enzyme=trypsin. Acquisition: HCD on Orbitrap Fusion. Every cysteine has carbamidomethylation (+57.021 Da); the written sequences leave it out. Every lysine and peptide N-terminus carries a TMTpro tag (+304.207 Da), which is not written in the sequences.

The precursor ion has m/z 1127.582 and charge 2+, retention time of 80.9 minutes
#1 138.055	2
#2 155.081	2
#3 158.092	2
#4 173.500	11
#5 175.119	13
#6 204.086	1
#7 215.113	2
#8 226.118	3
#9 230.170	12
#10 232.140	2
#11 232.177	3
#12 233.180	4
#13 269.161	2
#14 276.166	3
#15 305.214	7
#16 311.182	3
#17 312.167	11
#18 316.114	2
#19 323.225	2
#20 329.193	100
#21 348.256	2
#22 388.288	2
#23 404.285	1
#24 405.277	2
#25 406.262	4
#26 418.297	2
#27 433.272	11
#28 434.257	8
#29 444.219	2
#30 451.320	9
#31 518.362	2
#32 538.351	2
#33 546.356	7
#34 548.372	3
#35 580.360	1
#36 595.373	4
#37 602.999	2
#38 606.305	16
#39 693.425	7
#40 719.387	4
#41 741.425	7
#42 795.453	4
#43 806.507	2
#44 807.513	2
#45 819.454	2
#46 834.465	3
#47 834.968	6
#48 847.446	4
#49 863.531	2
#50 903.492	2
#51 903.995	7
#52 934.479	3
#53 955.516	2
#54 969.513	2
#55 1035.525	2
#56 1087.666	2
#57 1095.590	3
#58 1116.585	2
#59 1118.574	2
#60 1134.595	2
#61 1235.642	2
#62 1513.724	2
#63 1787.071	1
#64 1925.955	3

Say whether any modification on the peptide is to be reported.
No modifications to list.

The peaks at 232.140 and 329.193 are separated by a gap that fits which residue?
Observed difference: 97.053. Matching residue: proline (P). Residue mass: 97.053.

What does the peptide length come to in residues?
It has 18 residues.

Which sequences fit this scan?
EGDIQSTVTYDLALDPGR
Chance of being right: 99%

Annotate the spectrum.
- y3, 329.193
- b3, 606.305
- y1, 175.119
- y3-NH3, 312.167
- b1, 434.257
- cleaved tag, 305.214
- y7, 741.425
- b5, 847.446
- b4, 719.387
- a1, 406.262
- b6, 934.479
- y3-H2O, 311.182
- b15, 1925.955
- precursor-H2O 2+, 1118.574
- y4, 444.219
- b9, 1235.642
- b8, 1134.595
- b8-H2O, 1116.585
- b11, 1513.724
- a5, 819.454
- b7, 1035.525
- y1-NH3, 158.092
- int PG, 155.081
- y2, 232.140
- y2-NH3, 215.113

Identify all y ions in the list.
y1, y2, y3, y4 and y7.

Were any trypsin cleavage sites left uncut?
None.

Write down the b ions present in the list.
b1, b3, b4, b5, b6, b7, b8, b9, b11 and b15.